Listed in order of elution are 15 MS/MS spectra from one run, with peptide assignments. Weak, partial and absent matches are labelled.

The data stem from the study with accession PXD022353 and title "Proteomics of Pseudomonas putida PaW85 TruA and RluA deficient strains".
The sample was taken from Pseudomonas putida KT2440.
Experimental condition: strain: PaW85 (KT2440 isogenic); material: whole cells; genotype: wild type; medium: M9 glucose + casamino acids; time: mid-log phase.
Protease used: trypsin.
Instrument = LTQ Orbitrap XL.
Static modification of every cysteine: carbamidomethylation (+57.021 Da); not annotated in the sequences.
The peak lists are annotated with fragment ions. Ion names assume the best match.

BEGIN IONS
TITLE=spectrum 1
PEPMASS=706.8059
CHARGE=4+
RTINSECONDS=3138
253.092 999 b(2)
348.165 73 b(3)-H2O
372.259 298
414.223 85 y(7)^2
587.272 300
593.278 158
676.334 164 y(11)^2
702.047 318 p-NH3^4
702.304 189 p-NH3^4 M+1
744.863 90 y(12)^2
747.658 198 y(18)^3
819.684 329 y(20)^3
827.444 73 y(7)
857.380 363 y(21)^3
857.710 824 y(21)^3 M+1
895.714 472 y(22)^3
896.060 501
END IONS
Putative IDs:
#1 HDLSEGEYDQCHACRHPINAQER picked at isotope +2	65%
#2 HDLSEGEYDQ(deam)CHACRHPINAQER picked at isotope +1	25%

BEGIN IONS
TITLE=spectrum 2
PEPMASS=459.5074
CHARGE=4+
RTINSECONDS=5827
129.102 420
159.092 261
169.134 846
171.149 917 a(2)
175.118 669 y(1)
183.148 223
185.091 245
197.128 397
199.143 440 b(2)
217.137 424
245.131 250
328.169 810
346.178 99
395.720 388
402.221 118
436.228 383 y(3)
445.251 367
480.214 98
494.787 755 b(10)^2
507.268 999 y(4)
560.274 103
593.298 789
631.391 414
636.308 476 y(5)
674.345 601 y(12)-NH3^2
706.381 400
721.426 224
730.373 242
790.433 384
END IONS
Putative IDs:
#1 VVLASRPHGAPLEANFR picked at isotope +1	90%
Modified residues: none; Intensity explained: 41%; Cleavages seen: 6 of 16; Order taken from the database: L3-A10, P11-L12, N15-F16

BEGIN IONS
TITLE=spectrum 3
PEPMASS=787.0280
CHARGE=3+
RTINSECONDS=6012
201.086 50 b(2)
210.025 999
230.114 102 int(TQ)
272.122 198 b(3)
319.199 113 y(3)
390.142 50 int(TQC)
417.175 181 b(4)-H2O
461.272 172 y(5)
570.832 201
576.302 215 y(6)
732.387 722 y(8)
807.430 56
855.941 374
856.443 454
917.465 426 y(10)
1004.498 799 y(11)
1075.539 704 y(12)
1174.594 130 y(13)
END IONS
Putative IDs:
#1 EAAYMTQCTQVASGQGVDAATAK picked at isotope +1	90%
Modified residues: only the fixed ones; Intensity explained: 65%; Cleavages seen: 10 of 22; Order taken from the database: E1-A2, Y4-Q10, G14-Q15, G16-V17, T21-K23

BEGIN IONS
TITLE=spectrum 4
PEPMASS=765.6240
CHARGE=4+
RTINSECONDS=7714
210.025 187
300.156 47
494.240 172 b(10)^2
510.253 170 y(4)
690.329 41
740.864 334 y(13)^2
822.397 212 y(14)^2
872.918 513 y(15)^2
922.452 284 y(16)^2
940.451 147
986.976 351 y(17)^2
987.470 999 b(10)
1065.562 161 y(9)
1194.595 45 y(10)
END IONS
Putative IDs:
#1 VTGSKVN(deam)GNEVEVTYTNAEGEQKITFDK picked at isotope +1	80%
#2 VTGSKVNGN(deam)EVEVTYTNAEGEQKITFDK picked at isotope +1	10%

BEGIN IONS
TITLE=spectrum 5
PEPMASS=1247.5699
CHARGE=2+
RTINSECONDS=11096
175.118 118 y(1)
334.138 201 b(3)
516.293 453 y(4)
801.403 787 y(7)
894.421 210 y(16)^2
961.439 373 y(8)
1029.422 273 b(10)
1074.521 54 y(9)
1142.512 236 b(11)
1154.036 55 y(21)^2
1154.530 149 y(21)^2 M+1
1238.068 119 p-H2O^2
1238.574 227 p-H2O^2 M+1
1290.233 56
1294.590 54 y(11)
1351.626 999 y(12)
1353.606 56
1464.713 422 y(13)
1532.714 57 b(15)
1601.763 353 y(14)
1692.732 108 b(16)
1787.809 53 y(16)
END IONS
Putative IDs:
#1 ADFVSADGEHLGGYICPGMPLMR picked at isotope +1	99%
Modified residues: only the fixed ones; Intensity explained: 98%; Cleavages seen: 12 of 22; Order taken from the database: A1-D2, V4-D7, G8-E9, G13-Y14, P17-M19, P20-M22

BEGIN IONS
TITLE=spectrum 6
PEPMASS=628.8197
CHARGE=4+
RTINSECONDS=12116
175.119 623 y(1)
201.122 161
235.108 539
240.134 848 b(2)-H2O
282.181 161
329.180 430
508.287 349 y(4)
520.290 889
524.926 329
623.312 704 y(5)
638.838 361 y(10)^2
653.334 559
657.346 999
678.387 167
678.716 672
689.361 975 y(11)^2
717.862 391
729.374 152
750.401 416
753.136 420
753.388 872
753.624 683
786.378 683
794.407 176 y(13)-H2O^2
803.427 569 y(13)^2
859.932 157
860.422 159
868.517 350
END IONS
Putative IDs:
#1 EKYQEDLDITHQLFKDFVSR picked at isotope +1	90%
Modified residues: none; Intensity explained: 33%; Cleavages seen: 6 of 19; Order taken from the database: E1-L7, D8-I9, H11-K15, F17-S19

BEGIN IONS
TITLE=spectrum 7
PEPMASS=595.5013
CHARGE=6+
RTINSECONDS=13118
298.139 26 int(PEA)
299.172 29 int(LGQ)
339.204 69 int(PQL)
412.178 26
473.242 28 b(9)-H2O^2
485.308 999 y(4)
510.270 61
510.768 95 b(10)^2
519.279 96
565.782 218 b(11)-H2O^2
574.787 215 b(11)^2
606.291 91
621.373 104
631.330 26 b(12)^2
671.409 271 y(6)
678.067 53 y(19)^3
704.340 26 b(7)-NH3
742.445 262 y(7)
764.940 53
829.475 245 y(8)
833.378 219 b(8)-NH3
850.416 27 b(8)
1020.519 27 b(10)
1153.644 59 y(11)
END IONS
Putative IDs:
#1 QVGDHLAELGQLATTPEANIIKLPNISASVPQLK picked at isotope +2	85%
Modified residues: none; Intensity explained: 87%; Cleavages seen: 10 of 33; Order taken from the database: Q1-E8, L9-G10, A13-T15, P16-L23, P24-I26, S29-V30, P31-K34

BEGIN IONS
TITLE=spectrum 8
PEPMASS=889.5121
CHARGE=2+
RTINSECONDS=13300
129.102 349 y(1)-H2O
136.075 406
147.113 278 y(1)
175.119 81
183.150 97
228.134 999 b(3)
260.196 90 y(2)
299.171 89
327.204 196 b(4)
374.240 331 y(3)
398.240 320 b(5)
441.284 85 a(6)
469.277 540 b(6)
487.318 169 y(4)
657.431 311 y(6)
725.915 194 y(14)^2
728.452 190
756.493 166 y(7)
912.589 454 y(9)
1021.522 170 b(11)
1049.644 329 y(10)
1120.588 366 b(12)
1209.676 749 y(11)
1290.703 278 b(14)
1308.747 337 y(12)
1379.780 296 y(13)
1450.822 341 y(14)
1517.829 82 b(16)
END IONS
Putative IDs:
#1 GGIVAAVCHGVVGLLNIK picked at isotope +1	99%
Modified residues: only the fixed ones; Intensity explained: 90%; Cleavages seen: 13 of 17; Order taken from the database: G1-I3, G10-V11, G13-L14

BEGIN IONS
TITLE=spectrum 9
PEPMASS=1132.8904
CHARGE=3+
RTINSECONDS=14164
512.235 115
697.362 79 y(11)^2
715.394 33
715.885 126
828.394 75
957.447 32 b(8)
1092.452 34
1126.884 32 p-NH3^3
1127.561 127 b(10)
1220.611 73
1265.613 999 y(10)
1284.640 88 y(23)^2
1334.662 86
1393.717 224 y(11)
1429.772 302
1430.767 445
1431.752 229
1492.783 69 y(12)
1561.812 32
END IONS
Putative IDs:
#1 GNWQDKVEGLAAGADDYLVKPFQFEELEAR picked at isotope +1	60%

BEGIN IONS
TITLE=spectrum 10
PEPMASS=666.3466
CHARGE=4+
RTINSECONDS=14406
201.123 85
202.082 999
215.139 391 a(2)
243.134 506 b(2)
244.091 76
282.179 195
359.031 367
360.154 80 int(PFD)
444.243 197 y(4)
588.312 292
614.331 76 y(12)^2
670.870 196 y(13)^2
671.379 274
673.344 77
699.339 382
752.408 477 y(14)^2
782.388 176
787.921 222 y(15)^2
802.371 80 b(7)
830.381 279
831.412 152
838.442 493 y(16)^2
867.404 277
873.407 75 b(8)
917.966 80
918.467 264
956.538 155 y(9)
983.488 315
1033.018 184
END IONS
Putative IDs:
#1 IEPFDEAALTAYLEAAGVKVEPAEK picked at isotope +1	90%
Modified residues: none; Intensity explained: 40%; Cleavages seen: 10 of 24; Order taken from the database: I1-E2, P3-A7, E14-A16, G17-E21, P22-K25

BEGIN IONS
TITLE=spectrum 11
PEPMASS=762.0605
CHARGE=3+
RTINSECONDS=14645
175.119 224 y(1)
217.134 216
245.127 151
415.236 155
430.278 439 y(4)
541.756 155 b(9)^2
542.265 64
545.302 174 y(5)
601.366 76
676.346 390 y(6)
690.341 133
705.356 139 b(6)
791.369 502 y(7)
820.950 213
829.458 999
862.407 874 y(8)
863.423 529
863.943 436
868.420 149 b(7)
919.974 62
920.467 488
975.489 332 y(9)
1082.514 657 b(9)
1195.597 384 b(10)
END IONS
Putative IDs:
#1 EHPEVLYVDLLIADMN(deam)GVVR picked at isotope +1	75%

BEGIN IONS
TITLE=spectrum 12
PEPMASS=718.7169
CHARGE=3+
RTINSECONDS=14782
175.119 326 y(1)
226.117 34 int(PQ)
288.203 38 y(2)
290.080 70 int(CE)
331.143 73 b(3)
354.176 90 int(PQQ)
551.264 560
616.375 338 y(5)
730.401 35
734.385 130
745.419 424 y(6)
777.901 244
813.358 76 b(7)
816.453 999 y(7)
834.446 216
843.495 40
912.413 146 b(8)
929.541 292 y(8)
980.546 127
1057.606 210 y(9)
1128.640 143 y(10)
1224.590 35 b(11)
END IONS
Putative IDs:
#1 GLCEPQQVLAQIAESQLLR picked at isotope +1	98%
Modified residues: only the fixed ones; Intensity explained: 71%; Cleavages seen: 11 of 18; Order taken from the database: G1-C3, E4-Q7, S15-L17

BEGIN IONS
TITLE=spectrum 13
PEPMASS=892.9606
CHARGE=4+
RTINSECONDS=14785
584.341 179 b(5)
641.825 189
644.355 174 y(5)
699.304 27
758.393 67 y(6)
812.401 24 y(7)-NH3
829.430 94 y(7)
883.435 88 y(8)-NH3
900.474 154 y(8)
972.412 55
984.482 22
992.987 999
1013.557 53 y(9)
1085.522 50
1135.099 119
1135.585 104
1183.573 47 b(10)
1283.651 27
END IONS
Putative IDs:
#1 IQTLQPQDCVVLAVPPQQFENM(ox)LAANPVLCR picked at isotope +3	55%

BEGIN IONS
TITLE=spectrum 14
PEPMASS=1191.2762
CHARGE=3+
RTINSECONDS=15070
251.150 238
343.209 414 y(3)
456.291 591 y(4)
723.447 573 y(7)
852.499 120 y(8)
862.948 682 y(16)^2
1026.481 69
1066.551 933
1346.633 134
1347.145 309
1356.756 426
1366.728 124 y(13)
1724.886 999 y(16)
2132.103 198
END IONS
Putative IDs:
#1 YAEVLLSEVGQGTVDWVPNFDGTLQEPAVLPAR picked at isotope +1	45%
#2 YSEVLLGELGQGTVDWVPNFDGTLQEPAVLPAR picked at isotope +1	15%

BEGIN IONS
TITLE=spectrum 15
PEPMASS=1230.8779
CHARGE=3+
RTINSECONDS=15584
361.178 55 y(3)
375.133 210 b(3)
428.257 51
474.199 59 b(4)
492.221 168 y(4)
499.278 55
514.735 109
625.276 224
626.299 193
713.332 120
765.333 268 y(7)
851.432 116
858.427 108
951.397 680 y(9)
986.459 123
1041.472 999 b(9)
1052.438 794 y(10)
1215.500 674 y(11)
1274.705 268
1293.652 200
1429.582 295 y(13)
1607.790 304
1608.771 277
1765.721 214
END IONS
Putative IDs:
#1 DQMVGPWQVPVADCAVTATSFDVYTGEAMAMGER picked at isotope +1	90%
Modified residues: only the fixed ones; Intensity explained: 64%; Cleavages seen: 10 of 33; Order taken from the database: D1-M3, G5-V9, P10-F21, D22-V23, G26-E27, A28-A30, G32-R34